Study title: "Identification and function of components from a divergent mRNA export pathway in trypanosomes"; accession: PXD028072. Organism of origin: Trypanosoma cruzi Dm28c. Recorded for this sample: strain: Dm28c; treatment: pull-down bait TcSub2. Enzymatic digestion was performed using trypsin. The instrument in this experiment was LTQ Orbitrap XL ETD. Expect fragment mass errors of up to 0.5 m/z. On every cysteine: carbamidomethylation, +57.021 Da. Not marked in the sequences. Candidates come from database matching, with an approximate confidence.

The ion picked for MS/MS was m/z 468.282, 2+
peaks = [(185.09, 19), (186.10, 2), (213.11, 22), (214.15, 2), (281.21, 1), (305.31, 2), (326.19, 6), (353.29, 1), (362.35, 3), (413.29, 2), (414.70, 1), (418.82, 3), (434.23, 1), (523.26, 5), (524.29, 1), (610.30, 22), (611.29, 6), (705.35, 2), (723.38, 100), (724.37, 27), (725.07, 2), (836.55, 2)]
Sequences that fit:
- VILSAFSAK [very high]
Calculated monoisotopic mass: 934.5488 Da
Protein match: Uncharacterized protein (TCDM_06825, V5BFQ6)
Protein positions: 457-465
Identified fragments:
- a2, 185.09
- b2, 213.11
- b3, 326.19
- y7++, 362.35
- b4, 413.29
- y8++, 418.82
- y4-H2O, 434.23
- y5, 523.26
- y5 13C, 524.29
- y6, 610.30
- y6 13C, 611.29
- y7-H2O, 705.35
- y7, 723.38
- y7 13C, 724.37